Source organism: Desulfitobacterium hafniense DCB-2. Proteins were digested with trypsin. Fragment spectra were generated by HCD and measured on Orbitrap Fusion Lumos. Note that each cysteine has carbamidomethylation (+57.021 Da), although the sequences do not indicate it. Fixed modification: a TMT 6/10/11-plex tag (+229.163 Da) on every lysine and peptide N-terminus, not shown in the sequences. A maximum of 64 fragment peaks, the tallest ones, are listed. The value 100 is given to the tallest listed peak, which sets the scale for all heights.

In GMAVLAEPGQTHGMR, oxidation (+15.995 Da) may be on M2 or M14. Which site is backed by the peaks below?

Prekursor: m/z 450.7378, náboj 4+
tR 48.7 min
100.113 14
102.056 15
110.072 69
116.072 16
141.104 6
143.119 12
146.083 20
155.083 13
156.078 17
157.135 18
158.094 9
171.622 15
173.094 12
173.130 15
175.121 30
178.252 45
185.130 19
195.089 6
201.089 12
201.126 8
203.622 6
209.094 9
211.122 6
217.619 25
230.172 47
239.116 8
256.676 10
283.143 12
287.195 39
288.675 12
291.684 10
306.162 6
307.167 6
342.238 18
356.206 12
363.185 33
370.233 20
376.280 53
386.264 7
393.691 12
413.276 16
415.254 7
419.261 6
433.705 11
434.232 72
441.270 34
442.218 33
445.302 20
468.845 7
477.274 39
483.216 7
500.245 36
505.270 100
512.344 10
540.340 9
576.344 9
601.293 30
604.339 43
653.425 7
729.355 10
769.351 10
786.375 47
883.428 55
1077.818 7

Take b2 at 434.232, b3 at 505.270 and y8 at 883.428: this evidence fits M2 and not M14. The peptide is GM[Oxidation]AVLAEPGQTHGMR, with the modification on M2.

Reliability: 99%
Interpreted peaks: 505.270 [b3], 434.232 [b2], 110.072 [Imm-H], 883.428 [y8], 230.172 [whole tag], 786.375 [y7], 604.339 [b4], 287.195 [b1], 477.274 [a3], 500.245 [y4], 441.270 [b3-64], 363.185 [y3], 442.218 [y8(2+)], 175.121 [y1], 601.293 [y5], 370.233 [b2-64], 185.130 [int. LA], 157.135 [int. LA-28], 102.056 [Imm-E], 155.083 [int. PG], 393.691 [y7(2+)], 173.094 [int. AE-28], 201.089 [int. AE], 283.143 [int. PGQ], 433.705 [y8-17(2+)], 769.351 [y7-17], 729.355 [y6], 540.340 [b4-64], 158.094 [y1-17], 576.344 [a4], 239.116 [int. TH], 653.425 [b5-64], 483.216 [y4-17], 211.122 [int. TH-28], 195.089 [int. HG], 306.162 [y2]